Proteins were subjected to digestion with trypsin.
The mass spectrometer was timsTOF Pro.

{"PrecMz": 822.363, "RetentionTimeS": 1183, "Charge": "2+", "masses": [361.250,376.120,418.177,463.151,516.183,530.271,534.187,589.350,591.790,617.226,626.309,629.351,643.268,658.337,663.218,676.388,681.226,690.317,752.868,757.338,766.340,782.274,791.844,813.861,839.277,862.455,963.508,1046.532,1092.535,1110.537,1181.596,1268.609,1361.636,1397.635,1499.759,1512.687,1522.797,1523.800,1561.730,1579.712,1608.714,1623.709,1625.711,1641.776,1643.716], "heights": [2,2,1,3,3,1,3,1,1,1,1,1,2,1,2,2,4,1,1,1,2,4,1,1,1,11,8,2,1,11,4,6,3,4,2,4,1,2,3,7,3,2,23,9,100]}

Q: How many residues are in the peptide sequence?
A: Its length is 15 residues.

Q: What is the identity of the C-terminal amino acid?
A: It is lysine (K).

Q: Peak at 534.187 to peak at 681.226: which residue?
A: gap=147.039; residue=methionine (M) with oxidation; residue mass=147.035

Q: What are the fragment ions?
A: p at 1643.72; y8 at 862.46; y10 at 1110.54; y9 at 963.51; y12 at 1268.61; y13 at 1397.64; b7 at 782.27; b6 at 681.23; y14 at 1512.69; b4 at 463.15; b5 at 534.19; b5-H2O at 516.18; b6-H2O at 663.22; y6 at 676.39; b3 at 376.12; y3 at 361.25; y10-H2O at 1092.54; b8 at 839.28; y5 at 589.35; y13-H2O^2+ at 690.32; p-NH3^2+ at 813.86; b6-CH4SO at 617.23

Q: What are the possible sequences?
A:
- MDESAM(+15.99)TGESDLLTK (very strong, 99%)

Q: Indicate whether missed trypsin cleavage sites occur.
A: No missed cleavages.

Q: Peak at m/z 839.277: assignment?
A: The peak at m/z 839.277 belongs to b8, i.e. the first 8 residues (MDESAMTG), charge 1+.